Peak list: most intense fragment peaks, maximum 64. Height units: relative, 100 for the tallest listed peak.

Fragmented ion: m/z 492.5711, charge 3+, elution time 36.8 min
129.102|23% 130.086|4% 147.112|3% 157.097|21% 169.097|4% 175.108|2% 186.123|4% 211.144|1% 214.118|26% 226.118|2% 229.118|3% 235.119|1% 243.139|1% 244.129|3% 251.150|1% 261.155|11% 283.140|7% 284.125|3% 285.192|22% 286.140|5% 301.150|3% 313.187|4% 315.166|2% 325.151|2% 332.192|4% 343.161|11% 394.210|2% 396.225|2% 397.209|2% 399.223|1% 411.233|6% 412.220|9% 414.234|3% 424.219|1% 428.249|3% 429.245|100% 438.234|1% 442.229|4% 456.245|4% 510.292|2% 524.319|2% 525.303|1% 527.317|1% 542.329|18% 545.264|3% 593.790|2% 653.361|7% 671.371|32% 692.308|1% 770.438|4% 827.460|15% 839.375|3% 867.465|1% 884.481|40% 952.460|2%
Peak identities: y1 +K = 147.112, y6 = 692.308, y7 +F = 839.375, y8 +L = 952.460, y9^2+ +H = 545.264, y10^2+ +P = 593.790, y1-H2O = 129.102, y1-NH3 = 130.086, a2 = 175.108
Possible sequences:
- TTSPHLFSEEAEK | high, 90%
Modified residues: none
Error: -1.7 ppm
Bond coverage: 6 of 12
Observed mass: 1474.691 Da
Peptide ends: one end was not made by the enzyme
Residues whose order the peaks leave open: T1-S3, S8-E12

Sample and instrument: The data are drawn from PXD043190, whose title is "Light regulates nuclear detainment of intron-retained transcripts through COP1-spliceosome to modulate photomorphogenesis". Organism(s): Arabidopsis thaliana. Sample conditions: genotype: DCS2 overexpression (YFP tag); treatment: immunoprecipitation bait DCS2 (YFP tag). Digested with trypsin. The instrument was Orbitrap Fusion, and the fragmentation method was HCD.